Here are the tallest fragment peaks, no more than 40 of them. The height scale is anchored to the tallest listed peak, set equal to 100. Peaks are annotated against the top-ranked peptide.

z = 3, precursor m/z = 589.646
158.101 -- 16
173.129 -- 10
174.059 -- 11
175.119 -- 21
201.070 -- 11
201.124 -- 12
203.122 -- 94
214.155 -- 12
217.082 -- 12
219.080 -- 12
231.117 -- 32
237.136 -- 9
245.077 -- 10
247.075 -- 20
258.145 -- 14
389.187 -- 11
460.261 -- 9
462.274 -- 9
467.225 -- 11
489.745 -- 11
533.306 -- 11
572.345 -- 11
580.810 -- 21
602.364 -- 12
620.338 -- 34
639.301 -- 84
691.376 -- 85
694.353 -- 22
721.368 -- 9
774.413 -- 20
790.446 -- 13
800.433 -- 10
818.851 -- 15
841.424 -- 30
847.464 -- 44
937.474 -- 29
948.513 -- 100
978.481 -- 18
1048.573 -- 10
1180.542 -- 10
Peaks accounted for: 572.345: y5; 800.433: y7; 721.368: b6; 460.261: b4-H2O
ID: QHVINEFVNNPNITK (confidence 0.60)
Probably mixed in: MVTGVASALSSR/2 at m/z 589.81, with 175.119: y1; 231.117: b2; 389.187: b4; 533.306: y5; 620.338: y6; 691.376: y7; 790.446: y8; 847.464: y9; 948.513: y10

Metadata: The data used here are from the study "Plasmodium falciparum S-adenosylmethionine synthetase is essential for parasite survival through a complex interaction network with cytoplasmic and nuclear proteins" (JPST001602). Sample details: organism: Plasmodium falciparum; strain: NF54; extract: streptavidin pull-down of biotinylated proteins; method: nanoLC-MS/MS Orbitrap Exploris 480 DDA positive mode. Proteins were subjected to digestion with trypsin. Fragmentation used: HCD.